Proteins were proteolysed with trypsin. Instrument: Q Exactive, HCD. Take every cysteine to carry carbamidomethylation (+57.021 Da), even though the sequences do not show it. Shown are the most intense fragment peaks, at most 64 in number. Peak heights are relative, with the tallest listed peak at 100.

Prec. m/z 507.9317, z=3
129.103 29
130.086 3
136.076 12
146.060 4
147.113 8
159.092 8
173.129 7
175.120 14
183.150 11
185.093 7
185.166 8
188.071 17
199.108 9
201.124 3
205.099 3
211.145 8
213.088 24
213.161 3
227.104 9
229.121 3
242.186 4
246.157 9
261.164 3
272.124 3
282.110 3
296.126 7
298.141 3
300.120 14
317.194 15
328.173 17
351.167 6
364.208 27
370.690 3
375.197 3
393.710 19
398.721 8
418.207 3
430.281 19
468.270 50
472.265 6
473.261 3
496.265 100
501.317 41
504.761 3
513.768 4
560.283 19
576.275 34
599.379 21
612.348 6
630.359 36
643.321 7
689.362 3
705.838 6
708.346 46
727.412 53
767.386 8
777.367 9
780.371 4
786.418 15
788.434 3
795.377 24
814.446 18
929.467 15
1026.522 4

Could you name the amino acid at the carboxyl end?
That is arginine (R).

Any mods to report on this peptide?
No, there is none to report.

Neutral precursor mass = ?
The expression (m/z − 1.00728) × 3 evaluates to 1520.773 Da.

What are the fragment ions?
175.120: y_1, 246.157: y_2, 317.194: y_3, 430.281: y_4, 501.317: y_5, 630.359: y_6, 727.412: y_7, 364.208: y_7(2+), 814.446: y_8, 929.467: y_9, 1026.522: y_10, 513.768: y_10(2+), 328.173: b_4, 496.265: b_6, 708.346: b_8, 795.377: b_9, 612.348: y_6-H2O, 398.721: y_8-H2O(2+), 504.761: y_10-H2O(2+), 777.367: b_9-H2O, 468.270: a_6, 767.386: a_9, 185.093: internal SP, 199.108: internal PE-CO, 213.088: internal PD, 227.104: internal PE, 282.110: internal PDS-H2O, 298.141: internal PEA, 300.120: internal PDS

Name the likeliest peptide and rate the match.
RGGGPAPDSPEAIAAR, probability 0.99

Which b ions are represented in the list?
b4, b6, b8 and b9.

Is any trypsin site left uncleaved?
Missed cleavages: 1; C-terminal to R1.